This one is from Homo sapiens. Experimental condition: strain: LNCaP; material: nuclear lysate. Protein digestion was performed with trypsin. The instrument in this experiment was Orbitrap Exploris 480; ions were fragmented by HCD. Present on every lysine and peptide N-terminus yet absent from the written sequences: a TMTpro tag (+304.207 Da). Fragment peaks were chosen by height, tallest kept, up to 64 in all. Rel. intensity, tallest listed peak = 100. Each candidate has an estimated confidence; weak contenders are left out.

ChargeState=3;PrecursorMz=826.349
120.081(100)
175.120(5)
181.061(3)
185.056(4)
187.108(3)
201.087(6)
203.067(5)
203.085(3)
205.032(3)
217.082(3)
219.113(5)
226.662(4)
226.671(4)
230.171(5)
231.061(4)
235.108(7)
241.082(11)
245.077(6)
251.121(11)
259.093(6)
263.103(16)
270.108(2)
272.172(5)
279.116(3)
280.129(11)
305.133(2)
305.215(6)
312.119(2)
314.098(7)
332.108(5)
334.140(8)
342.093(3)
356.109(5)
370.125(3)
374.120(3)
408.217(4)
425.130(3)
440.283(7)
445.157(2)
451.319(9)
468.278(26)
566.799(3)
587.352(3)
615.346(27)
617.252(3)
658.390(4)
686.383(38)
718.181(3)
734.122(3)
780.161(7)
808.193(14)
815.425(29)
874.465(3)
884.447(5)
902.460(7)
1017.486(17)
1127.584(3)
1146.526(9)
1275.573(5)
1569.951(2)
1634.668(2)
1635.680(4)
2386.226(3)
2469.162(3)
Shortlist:
#1 YFAESDEEEDDVDFAMFN (confidence 0.99)
Mods: only the fixed ones
Formula: C103[13C]7H150N20[15N]2O41S
Theoretical neutral mass: 2476.0225 Da
Backbone bonds with an ion: 10 of 17
Source protein: DNA topoisomerase 2-beta (TOP2B, Q02880)
Residues: 1609-1626
Species: Homo sapiens
Neutral mass: 2476.025 Da
Order not shown by the fragments: E9-D11, V12-M16, F17-N18
Annotation: 280.13 y2, 468.28 b1, 615.35 b2, 686.38 b3, 815.43 b4, 902.46 b5, 1017.49 b6, 1146.53 b7, 1275.57 b8, 1634.67 b11, 263.10 y2-17, 884.45 b5-18, 440.28 a1, 587.35 a2, 658.39 a3, 874.47 a5, 185.06 internal SD-18, 201.09 internal AE, 203.07 internal SD, 203.09 internal AM, 217.08 internal ES, 219.11 internal FA, 231.06 internal DD, 241.08 internal EE-18, 245.08 internal DE, 251.12 internal MF-28, 259.09 internal EE, 279.12 internal MF, 314.10 internal ESD-18, 332.11 internal ESD, 334.14 internal DFA, 356.11 internal DEE-18, 374.12 internal DEE, 445.16 internal DDVD, 120.08 imm(F), 305.22 tag ion, 1635.68 b11 M+1